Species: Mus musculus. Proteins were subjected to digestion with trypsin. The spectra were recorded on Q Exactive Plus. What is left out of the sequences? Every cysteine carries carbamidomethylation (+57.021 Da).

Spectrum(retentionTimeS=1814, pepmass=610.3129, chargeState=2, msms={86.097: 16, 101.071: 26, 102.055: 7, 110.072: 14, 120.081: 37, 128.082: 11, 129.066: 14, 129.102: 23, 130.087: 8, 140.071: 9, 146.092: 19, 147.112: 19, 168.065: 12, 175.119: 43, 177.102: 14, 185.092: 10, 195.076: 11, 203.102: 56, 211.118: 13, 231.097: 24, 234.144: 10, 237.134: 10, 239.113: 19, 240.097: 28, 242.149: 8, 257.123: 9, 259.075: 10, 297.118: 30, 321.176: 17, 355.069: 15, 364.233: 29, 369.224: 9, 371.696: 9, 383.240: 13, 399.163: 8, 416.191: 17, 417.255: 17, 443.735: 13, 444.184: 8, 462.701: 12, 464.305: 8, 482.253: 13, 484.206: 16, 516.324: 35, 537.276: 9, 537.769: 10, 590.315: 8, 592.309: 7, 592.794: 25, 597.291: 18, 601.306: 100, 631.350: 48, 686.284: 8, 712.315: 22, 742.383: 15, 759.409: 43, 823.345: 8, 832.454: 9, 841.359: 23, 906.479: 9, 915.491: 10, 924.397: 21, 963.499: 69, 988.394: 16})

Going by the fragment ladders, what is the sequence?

Neutral precursor mass: 1218.611 Da, from m/z 610.3129 at charge 2+.

y ladder (C-terminus first), start = water + proton (19.018):
y1 175.119: +156.101 = R
y3 417.255: +242.136 = a gap consistent with E + L/I, or K + N
y4 516.324: +99.069 = V
y5 631.350: +115.026 = D
y6 759.409: +128.059 = Q
y7 906.479: +147.070 = F
y8 963.499: +57.020 = G
From the last y ion to the whole peptide (MH+): 256.12 = perhaps Q + Q

Putting the steps together: [256.12 Da]GFQDV[242.136 Da]R. This is not a full sequence.

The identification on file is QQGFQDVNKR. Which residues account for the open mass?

QQ accounts for the 256.12 gap (calc. 256.117).
NK accounts for the 242.136 gap (calc. 242.138).
Its calculated mass is 1218.611 Da, and the precursor gives 1218.611.

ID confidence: secure
Fragment matches:
m/z 175.119: y1
m/z 417.255: y3
m/z 516.324: y4
m/z 631.350: y5
m/z 759.409: y6
m/z 906.479: y7
m/z 963.499: y8
m/z 482.253: y8(2+)
m/z 257.123: b2
m/z 742.383: y6-17
m/z 371.696: y6-17(2+)
m/z 537.276: y9-18(2+)
m/z 537.769: y9-17(2+)
m/z 239.113: b2-18
m/z 240.097: b2-17
m/z 297.118: b3-17
m/z 444.184: b4-17
m/z 686.284: b6-18
m/z 101.071: a1
m/z 601.306: prec-18(2+)
m/z 120.081: immonium F